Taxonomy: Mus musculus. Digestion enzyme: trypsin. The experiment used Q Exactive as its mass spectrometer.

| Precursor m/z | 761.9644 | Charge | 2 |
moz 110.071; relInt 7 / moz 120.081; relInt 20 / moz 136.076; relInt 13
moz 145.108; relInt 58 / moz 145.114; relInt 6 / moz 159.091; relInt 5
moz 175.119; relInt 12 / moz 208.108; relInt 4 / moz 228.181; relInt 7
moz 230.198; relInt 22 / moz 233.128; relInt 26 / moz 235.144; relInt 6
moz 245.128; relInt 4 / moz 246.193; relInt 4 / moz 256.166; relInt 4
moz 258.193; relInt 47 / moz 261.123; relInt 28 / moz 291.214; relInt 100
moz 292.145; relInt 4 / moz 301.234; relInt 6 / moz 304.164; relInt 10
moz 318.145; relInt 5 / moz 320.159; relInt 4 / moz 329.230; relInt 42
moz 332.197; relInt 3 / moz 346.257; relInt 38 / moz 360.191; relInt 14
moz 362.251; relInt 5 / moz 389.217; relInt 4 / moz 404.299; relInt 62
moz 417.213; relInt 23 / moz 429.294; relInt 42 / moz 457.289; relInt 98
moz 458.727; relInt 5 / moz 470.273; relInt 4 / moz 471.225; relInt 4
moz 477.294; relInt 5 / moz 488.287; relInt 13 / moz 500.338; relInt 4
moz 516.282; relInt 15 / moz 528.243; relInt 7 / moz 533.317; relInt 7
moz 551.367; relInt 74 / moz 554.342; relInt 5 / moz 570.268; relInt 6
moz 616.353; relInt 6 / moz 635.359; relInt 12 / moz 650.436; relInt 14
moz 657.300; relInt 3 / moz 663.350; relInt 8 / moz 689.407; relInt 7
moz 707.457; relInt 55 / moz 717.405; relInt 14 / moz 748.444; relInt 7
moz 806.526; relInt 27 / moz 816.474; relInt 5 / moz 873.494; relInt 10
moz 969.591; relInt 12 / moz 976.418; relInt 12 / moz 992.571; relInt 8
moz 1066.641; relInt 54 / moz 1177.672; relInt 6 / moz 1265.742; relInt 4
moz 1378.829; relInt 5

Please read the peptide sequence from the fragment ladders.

The neutral mass is 1521.914 Da for the 2+ precursor at m/z 761.9644.

y series, C-terminal end first, starting from the mass of water plus a proton (19.018):
y1 291.214: +272.196 = K(+144.10)
y2 404.299: +113.085 = L/I
y3 551.367: +147.068 = F
y4 650.436: +99.069 = V
y5 707.457: +57.021 = G
y6 806.526: +99.069 = V
y7 969.591: +163.065 = Y
y8 1066.641: +97.050 = P
y10 1265.742: +199.101 = a gap that may be A + Q (this step gives no order)
Subtracting the last y ion from MH+: 257.18 = L/I with the terminal +144.10

b ladder (N-terminus first), start = proton (1.007):
b1 258.193: +257.186 = L/I with the terminal +144.10
b2 329.230: +71.037 = A
b3 457.289: +128.059 = Q
b4 554.342: +97.053 = P
b5 717.405: +163.063 = Y
b6 816.474: +99.069 = V
b7 873.494: +57.020 = G

Assigned peptide [+144.1021]-LAQPYVGVFLK[+144.1021], theoretical mass 1521.916 Da. Caveat: nothing in these steps tells L from I.

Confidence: firm, 99%
Assignments:
291.214	y1
404.299	y2
551.367	y3
650.436	y4
707.457	y5
806.526	y6
969.591	y7
1066.641	y8
1265.742	y10
258.193	b1
329.230	b2
457.289	b3
554.342	b4
717.405	b5
816.474	b6
873.494	b7
1177.672	y9-NH3
230.198	a1
301.234	a2
429.294	a3
689.407	a5
233.128	PY-CO internal
256.166	VGV internal
261.123	PY internal
304.164	GVF internal
320.159	YVG internal
360.191	PYV internal
417.213	PYVG internal
516.282	PYVGV internal
663.350	PYVGVF internal
120.081	imm. F
136.076	imm. Y
145.108	cleaved tag